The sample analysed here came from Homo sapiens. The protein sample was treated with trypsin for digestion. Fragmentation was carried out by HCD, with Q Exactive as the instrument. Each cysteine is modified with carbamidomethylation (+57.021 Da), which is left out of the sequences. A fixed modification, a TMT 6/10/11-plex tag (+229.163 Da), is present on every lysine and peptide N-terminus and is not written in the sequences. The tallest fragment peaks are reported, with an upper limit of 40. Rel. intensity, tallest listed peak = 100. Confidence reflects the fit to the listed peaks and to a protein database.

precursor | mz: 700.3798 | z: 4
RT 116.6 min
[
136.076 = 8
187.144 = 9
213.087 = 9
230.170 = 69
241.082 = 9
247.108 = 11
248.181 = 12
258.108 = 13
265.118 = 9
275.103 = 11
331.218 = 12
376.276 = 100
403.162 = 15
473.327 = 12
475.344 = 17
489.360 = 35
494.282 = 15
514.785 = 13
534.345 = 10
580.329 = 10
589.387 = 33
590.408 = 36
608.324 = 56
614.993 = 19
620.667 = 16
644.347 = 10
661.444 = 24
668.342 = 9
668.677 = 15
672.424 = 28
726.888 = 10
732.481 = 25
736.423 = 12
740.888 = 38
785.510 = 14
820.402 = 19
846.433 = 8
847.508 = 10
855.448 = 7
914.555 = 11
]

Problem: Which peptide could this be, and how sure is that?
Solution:
- TYNPDESSKPNM[Oxidation]IDAATLK: fairly confident, 95%

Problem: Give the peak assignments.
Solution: 136.076 is immonium Y | 213.087 is int. PD | 230.170 is cleaved tag | 258.108 is int. DAA | 331.218 is b1 | 376.276 is y1 | 489.360 is y2 | 494.282 is b2 | 580.329 is a3 | 590.408 is y3 | 608.324 is b3 | 661.444 is y4 | 732.481 is y5 | 740.888 is b9²⁺ | 820.402 is b5 | 846.433 is b11²⁺ | 847.508 is y6

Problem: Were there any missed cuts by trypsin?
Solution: The peptide contains none.

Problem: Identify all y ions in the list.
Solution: y1, y2, y3, y4, y5 and y6.